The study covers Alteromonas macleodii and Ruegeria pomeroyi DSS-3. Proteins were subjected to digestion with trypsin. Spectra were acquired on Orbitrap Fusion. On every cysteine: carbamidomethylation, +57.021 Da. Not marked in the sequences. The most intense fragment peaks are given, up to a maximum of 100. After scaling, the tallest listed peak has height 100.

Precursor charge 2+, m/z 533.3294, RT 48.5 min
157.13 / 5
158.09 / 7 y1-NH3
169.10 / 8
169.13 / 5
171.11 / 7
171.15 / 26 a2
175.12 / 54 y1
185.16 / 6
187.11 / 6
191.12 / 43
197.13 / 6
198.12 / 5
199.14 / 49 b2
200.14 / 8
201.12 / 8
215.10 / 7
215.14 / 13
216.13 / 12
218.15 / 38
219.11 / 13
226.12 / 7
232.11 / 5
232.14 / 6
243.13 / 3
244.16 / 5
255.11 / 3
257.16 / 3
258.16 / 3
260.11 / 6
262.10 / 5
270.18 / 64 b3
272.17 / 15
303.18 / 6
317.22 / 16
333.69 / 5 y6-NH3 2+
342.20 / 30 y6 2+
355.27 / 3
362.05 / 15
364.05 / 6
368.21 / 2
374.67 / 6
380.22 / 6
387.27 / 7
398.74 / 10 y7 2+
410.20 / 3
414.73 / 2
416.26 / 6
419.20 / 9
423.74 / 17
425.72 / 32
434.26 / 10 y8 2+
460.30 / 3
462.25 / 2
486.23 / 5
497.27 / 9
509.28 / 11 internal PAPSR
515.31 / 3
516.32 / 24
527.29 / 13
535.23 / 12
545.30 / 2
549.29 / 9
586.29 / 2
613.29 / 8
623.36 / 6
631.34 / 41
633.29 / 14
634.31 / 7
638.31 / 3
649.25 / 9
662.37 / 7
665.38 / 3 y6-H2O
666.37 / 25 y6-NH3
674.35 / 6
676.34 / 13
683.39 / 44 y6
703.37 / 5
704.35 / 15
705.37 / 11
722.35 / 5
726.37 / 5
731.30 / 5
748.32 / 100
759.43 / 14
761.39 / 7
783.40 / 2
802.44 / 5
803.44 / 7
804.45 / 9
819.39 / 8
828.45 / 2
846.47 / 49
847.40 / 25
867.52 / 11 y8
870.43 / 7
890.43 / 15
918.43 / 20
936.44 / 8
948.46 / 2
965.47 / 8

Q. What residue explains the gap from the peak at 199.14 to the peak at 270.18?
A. For a gap of 71.04, the match is alanine (A), with residue mass 71.04.

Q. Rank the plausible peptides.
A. VVALPAPSRR (99%)
Apparently also in the isolation window: VDDRFDVAK, 2+, precursor 532.77. Ions: b2 215.10, y2 218.15, y3 317.22, b4 486.23, b6 748.32, b7 847.40, b8 918.43, y8 965.47